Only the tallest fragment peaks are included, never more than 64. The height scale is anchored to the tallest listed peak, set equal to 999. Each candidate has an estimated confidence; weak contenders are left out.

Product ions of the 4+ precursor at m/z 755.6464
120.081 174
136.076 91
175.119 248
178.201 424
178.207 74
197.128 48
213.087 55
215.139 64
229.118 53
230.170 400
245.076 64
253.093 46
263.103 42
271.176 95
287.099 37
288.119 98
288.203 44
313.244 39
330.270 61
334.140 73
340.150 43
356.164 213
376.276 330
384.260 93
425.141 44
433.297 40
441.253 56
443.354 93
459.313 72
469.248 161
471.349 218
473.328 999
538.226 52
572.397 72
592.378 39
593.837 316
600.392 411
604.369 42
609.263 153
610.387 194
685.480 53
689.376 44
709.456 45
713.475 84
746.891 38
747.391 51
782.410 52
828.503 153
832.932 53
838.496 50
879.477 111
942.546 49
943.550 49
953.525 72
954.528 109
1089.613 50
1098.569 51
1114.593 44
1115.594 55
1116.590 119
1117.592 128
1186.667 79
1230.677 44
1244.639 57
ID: K(tmt)IEIDNGDELTADFLYDEVHPK(tmt)
P(correct): 98%
Molecular formula: C130[13C]8H213N29[15N]2O44 | Theoretical neutral mass: 3018.5592 Da | Mass error: -0.9 ppm | Source protein: Twinfilin-1 (Twf1, Q91YR1) | Neutral mass: 3018.556 Da | Stretches of unproven order: K1-I2, G7-D8, E9-L15
Explained peaks:
| m/z | ion |
|---|---|
| 376.276 | y1 |
| 473.328 | y2 |
| 610.387 | y3 |
| 709.456 | y4 |
| 838.496 | y5 |
| 953.525 | y6 |
| 1116.590 | y7 |
| 471.349 | b2 |
| 600.392 | b3 |
| 713.475 | b4 |
| 828.503 | b5 |
| 942.546 | b6 |
| 1114.593 | b8 |
| 592.378 | y3-H2O |
| 1098.569 | y7-H2O |
| 330.270 | a1 |
| 443.354 | a2 |
| 572.397 | a3 |
| 685.480 | a4 |
| 197.128 | int(LT-H2O) |
| 215.139 | int(LT) |
| 229.118 | int(ID) |
| 245.076 | int(DE) |
| 263.103 | int(DF) |
| 287.099 | int(DNG) |
| 288.119 | int(TAD) |
| 334.140 | int(ADF) |
| 120.081 | imm(F) |
| 136.076 | imm(Y) |
| 230.170 | whole tag |
| 943.550 | b6 isotope |
| 1115.594 | b8 isotope |
| 1117.592 | y7 isotope |

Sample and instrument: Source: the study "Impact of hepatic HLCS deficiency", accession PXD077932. Species: Mus musculus. Sample details: run type: fraction series; material: liver; genotype: Hlcs floxed; time: 24 h fasted; tmt mix: eGFP-injected control and iCre-injected Hlcs liver knockout; fraction: 17. Digestion of the proteins employed trypsin. Mass spectrometer: Orbitrap Fusion Lumos. Fragmentation method: HCD.